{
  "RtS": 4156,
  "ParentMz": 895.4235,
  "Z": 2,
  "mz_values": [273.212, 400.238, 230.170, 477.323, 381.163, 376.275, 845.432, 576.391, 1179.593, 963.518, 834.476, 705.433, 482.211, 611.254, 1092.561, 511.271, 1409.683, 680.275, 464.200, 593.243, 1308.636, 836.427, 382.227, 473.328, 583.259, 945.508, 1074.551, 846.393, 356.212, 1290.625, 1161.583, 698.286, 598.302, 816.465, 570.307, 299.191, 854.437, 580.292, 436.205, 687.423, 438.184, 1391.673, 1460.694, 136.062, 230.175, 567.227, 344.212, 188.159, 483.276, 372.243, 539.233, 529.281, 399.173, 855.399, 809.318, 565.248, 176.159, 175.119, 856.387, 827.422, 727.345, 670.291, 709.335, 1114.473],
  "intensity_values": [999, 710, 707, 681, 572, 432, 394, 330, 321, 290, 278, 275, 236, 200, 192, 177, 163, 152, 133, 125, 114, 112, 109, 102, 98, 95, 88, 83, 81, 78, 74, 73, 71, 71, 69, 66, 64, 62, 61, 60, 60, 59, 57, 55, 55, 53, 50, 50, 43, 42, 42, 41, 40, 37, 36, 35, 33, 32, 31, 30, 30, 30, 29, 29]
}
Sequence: (tmt)-C(triox)TESEEEEVTK(tmt) (0.90)
Modifications: a TMT 6/10/11-plex tag on the N-terminus, trioxidation on C1 and a TMT 6/10/11-plex tag on K11; Elemental formula: C66[13C]8H122N14[15N]2O32S; Matched intensity: 60%; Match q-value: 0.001; From protein: Ubiquitin carboxyl-terminal hydrolase 14 (USP14, P54578); Position in protein: 257-267; Taxon: Homo sapiens; Precursor neutral mass: 1788.832 Da; Order not shown by the fragments: none
Labelled peaks: intact tag at 230.17, y2 at 477.32, b1 at 381.16, y1 at 376.28, y3 at 576.39, y8 at 1179.59, y6 at 963.52, y5 at 834.48, y4 at 705.43, b2 at 482.21, b3 at 611.25, y7 at 1092.56, y10 at 1409.68, b4-18 at 680.28, b2-18 at 464.20, b3-18 at 593.24, y9 at 1308.64, a3 at 583.26, y6-18 at 945.51, y7-18 at 1074.55, y9-18 at 1290.63, y8-18 at 1161.58, b4 at 698.29, y5-18 at 816.47, y4-18 at 687.42, y10-18 at 1391.67, b5-18 at 809.32, a4 at 670.29

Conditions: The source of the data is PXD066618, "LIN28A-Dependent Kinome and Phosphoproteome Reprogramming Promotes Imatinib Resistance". The sample analysed here came from Homo sapiens. Sample details: material: cells; medium: IMDM with GlutaMAX and 10% fetal bovine serum; extract: pSer/pThr phosphopeptides (Ti4+-IMAC). The protease used was trypsin. Instrument and fragmentation method: Q Exactive Plus, HCD.